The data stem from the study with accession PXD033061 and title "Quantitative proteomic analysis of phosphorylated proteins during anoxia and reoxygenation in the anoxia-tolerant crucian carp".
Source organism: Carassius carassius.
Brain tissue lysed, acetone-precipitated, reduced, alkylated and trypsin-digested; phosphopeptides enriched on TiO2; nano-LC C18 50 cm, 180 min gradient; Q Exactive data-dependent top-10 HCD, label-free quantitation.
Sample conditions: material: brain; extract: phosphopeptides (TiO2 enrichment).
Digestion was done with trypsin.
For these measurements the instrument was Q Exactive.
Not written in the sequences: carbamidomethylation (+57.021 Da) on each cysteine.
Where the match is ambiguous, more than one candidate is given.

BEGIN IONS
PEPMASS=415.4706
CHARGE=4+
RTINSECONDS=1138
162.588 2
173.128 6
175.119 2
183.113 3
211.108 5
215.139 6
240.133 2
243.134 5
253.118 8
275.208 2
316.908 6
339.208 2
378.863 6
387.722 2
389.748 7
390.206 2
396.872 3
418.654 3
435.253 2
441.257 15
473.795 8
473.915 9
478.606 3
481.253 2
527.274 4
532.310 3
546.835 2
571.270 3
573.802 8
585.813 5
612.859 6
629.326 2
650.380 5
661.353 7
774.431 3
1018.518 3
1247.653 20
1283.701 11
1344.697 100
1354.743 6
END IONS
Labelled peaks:
  275.21 y2
  532.31 y4
  661.35 y5
  774.43 y6
  387.72 y6^2+
  1018.52 y8
  573.80 y9^2+
  1247.65 y10
  1344.70 y11
  215.14 int. IE-CO
  243.13 int. IE
  571.27 int. PTKED
Likeliest peptide: NSLPTKEDIEQEKK
Match confidence: near certain, 99%
Modifications: none; Formula: C70H119N19O27; Monoisotopic mass: 1657.8523 Da; Matched intensity: 54%; Cleavages seen: 8 of 13; Protein match: Thymosin beta (LOC113113558, A0A6P6QQA6); Residues: 27-40; Neutral mass: 1657.853 Da; Order taken from the database: N1-L3, E7-D8, Q11-E12